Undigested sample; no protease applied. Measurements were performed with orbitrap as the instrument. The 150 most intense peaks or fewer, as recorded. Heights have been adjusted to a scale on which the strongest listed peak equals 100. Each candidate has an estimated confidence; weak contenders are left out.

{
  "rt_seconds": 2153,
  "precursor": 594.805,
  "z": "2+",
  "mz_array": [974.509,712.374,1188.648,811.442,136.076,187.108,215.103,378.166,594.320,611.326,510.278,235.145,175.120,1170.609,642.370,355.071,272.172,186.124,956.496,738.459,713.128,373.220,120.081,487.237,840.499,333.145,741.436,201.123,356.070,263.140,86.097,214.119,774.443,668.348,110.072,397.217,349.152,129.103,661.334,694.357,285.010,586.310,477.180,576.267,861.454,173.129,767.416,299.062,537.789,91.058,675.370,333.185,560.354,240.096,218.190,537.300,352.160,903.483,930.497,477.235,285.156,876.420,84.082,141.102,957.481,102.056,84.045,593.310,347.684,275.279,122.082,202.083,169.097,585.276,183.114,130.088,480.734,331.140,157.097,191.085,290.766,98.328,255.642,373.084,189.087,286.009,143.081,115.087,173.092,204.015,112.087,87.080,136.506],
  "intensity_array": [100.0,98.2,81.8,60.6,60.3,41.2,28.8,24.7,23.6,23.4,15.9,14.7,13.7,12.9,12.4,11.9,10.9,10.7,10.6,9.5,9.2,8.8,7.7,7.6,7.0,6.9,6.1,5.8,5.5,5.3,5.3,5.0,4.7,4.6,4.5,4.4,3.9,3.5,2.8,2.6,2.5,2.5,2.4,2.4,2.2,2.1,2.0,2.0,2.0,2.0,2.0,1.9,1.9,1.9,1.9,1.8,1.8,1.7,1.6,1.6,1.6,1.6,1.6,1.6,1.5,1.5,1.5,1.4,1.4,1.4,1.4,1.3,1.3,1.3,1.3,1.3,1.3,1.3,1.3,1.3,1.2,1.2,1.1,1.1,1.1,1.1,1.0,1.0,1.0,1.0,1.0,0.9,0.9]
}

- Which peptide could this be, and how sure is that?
  DVYVTTHTPR - very strong

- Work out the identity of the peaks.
  974.509 y8; 712.374 y6; 811.442 y7; 136.076 immonium Y; 187.108 a2; 215.103 b2; 378.166 b3; 611.326 y5; 510.278 y4; 235.145 int(VY-CO); 175.120 y1; 272.172 y2; 956.496 y8-H2O; 373.220 y3; 201.123 int(VT); 263.140 int(VY); 110.072 immonium H; 397.217 y7-H2O^2+; 173.129 int(VT-CO); 477.235 b4; 957.481 y8-NH3; 347.684 y6-H2O^2+; 183.114 int(VT-H2O); 112.087 immonium R-NH3